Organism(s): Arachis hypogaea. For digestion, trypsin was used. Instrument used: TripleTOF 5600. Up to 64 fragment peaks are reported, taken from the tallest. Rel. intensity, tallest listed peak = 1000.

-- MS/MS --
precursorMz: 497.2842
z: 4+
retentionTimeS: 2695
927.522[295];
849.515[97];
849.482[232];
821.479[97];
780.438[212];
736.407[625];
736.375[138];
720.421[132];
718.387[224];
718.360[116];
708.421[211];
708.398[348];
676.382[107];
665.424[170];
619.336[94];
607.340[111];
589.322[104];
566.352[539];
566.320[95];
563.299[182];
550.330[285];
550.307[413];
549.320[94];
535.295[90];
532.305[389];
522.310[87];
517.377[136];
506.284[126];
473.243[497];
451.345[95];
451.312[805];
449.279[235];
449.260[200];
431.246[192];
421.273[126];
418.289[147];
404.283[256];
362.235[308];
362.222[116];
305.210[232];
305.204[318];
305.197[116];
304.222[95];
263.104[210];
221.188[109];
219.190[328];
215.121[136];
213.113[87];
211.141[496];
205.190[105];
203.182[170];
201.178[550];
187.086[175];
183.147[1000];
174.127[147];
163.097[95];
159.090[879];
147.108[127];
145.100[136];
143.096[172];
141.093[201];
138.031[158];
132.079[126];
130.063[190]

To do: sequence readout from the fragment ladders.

The precursor is at m/z 497.2842, its charge is 4+, and its neutral mass is 1985.108 Da.

y series, read from the C-terminus, starting from water plus a proton (19.018):
y1 451.312: +432.294 = K(+304.21)
y2 566.352: +115.040 = D
y3 665.424: +99.072 = V
y4 780.438: +115.014 = D
y5 927.522: +147.084 = F
The whole peptide (MH+) lies 1058.59 above the last y ion, matching a gap (residues unknown)

Reading the b ions from the N-terminus, with a proton (1.007) as the start:
b1 362.235: +361.228 = G with the terminal +304.21
b2 449.260: +87.025 = S
b3 550.307: +101.047 = T
b5 849.482: +299.175 = possibly L/I + W (order not shown)

Joining the ladders at b 849.482 and y 927.522: 210.12 = possibly L/I + P (order not shown)

Result: [iTRAQ8plex]-GST{299.175}{210.12}FDVDK[iTRAQ8plex], incomplete where a mass is shown.

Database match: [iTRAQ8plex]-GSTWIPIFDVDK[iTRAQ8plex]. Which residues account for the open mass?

299.175 = WI (calculated 299.163)
210.12 = PI (calculated 210.137)
Its calculated mass is 1985.108 Da, and the precursor gives 1985.108.

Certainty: near certain, 99%
Fragment matches:
y1 451.312
y2 566.352
y3 665.424
y4 780.438
y5 927.522
b1 362.235
b2 449.260
b3 550.307
b4 736.407
b5 849.482
y2-NH3 549.320
b3-H2O 532.305
b4-H2O 718.387
a2 421.273
a3 522.310
a4 708.398
a5 821.479
int. PIFD 473.243
W immonium 159.090